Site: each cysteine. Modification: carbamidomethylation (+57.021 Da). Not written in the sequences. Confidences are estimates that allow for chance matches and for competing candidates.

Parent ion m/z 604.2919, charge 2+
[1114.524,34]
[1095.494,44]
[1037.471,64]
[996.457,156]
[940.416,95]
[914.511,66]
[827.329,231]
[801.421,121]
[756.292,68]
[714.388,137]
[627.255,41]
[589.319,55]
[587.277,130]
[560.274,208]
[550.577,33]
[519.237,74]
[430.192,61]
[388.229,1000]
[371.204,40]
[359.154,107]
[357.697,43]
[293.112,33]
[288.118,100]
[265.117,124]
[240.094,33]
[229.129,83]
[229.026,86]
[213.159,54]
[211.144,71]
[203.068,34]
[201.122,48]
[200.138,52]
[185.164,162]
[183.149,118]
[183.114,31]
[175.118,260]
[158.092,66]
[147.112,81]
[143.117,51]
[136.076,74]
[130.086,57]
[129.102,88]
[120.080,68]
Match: AVPLAEEYCR, 99%
Chemical formula: C52H82N14O17S | Theoretical neutral mass: 1206.5703 Da | Precursor mass error: -0.9 ppm | Matched intensity: 22% | Bonds covered: 6 of 9 | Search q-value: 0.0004 | Protein: Inactive ADP-ribosyltransferase ARH2 (ADPRHL1, Q8NDY3) | Order not shown by the fragments: A1-V2, E7-C9
Fragment ions: 136.076 (Y immonium) | 143.117 (a2) | 158.092 (y1-NH3) | 175.118 (y1) | 519.237 (y8^2) | 627.255 (y4) | 756.292 (y5) | 827.329 (y6) | 940.416 (y7) | 1037.471 (y8)

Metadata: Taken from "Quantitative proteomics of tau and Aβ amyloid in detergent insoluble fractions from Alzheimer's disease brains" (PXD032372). The sample was prepared from Homo sapiens. Experimental condition: material: frontal cortex; clinical group: Alzheimer's disease. Digested with trypsin. Instrument used: Orbitrap Eclipse. Fragmentation used: HCD.